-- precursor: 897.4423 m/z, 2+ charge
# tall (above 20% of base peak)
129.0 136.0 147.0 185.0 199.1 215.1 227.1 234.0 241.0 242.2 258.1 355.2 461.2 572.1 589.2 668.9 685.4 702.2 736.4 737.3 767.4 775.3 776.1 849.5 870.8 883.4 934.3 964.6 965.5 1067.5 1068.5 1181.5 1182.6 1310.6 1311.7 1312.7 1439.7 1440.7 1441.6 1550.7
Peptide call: LLQEENCDIFQNLSK (confidence 99%)
Mods: none
Elemental formula: C77H124N20O27S
Precursor error: +1.9 ppm
Protein: 3',5'-cyclic-AMP phosphodiesterase 4A (Pde4a, O89084)
Location: 499-513
Measured neutral mass: 1792.870 Da
Assignments: 199.1 a2+, 1439.7 y12+, 736.4 y6+, 849.5 y7+, 1181.5 y10+, 234.0 y2+, 1067.5 y9+, 1310.6 y11+, 461.2 y4+, 589.2 y5+, 964.6 y8+, 1068.5 y9+ isotope, 227.1 b2+, 355.2 b3+, 1311.7 y11+ isotope, 737.3 y6+ isotope, 1182.6 y10+ isotope, 1440.7 y12+ isotope, 965.5 y8+ isotope, 129.0 y1-H2O+, 147.0 y1+, 1550.7 y13-NH3+

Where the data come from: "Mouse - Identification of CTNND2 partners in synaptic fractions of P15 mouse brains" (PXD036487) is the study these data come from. The material is from Mus musculus. Proteins were subjected to digestion with trypsin. MS/MS on Orbitrap Fusion, fragmentation by HCD. Fragment tolerance: 0.5 m/z.